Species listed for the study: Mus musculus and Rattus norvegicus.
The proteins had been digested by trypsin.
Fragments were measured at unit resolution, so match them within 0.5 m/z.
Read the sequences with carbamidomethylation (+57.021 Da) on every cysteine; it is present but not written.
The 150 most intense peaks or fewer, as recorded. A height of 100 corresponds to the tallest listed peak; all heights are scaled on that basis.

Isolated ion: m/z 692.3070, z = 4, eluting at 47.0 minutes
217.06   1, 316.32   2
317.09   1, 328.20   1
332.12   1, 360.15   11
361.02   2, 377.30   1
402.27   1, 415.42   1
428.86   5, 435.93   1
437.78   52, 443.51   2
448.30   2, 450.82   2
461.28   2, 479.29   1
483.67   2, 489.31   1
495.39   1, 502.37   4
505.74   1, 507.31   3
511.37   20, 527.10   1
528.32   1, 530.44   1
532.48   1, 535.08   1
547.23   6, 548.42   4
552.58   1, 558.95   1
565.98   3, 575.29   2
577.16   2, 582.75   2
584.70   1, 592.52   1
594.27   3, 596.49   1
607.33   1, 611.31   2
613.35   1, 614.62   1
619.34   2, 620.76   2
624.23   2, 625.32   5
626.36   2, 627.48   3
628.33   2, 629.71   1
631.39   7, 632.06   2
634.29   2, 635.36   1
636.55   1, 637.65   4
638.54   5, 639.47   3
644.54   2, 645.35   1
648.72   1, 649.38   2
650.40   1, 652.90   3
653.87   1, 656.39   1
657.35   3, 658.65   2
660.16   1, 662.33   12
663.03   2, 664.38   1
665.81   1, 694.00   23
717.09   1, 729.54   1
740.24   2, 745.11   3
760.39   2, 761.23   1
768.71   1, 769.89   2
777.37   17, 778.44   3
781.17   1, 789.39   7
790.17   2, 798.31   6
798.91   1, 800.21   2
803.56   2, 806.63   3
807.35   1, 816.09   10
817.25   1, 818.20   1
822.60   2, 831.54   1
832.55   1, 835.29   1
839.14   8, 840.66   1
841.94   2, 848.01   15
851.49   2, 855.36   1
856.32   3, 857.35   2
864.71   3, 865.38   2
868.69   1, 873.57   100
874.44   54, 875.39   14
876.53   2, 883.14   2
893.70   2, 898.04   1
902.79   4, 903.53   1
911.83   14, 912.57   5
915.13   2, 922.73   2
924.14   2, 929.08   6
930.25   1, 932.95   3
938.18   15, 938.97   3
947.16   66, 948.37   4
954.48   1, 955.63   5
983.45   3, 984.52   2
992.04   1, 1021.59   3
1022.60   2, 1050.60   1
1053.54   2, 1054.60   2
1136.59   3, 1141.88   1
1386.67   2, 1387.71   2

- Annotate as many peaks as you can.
    547.23 y5
  662.33 y6
  777.37 y7
  437.78 y8(2+)
  1021.59 y9
  511.37 y9(2+)
  1136.59 y10
  594.27 b12(2+)
  816.09 b16(2+)
  873.57 b17(2+)
  947.16 b18(2+)
  856.32 y8-18
  938.18 b18-18(2+)
  778.44 y7 iso1
  857.35 y8-18 iso1
  1022.60 y9 iso1

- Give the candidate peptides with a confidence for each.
    M[Oxidation]GQAGSTISNSHAQPFDFPDDSQNAK (very high, 99%)